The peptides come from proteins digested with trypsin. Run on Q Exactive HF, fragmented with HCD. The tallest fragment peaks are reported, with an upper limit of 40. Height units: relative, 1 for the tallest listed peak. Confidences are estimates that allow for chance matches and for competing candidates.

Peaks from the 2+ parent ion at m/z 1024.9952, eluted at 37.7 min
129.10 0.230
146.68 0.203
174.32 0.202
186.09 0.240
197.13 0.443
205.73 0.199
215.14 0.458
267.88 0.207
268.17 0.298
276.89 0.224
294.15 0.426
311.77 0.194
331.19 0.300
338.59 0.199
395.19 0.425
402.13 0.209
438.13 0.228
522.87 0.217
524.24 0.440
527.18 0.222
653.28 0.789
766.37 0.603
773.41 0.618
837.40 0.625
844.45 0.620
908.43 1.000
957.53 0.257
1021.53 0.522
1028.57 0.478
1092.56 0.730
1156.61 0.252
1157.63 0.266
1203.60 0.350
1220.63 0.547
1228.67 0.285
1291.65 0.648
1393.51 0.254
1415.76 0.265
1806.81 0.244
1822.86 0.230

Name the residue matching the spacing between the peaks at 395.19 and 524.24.
Spacing 129.05 -> glutamate (E), residue mass 129.04.

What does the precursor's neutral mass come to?
A neutral mass of 2047.976 Da follows from (m/z − 1.00728) × 2.

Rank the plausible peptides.
* ITANGDDAAQALAAIEETM[Oxidation]K (confidence 0.99)

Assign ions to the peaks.
294.15 y_2
395.19 y_3
524.24 y_4
653.28 y_5
766.37 y_6
837.40 y_7
908.43 y_8
1021.53 y_9
1092.56 y_10
1220.63 y_11
1291.65 y_12
215.14 b_2
129.10 y_1-H2O
773.41 y_7-CH4SO
844.45 y_8-CH4SO
957.53 y_9-CH4SO
1028.57 y_10-CH4SO
1156.61 y_11-CH4SO
1203.60 y_11-NH3
197.13 b_2-H2O
268.17 b_3-H2O
186.09 int AN
402.13 int NGDD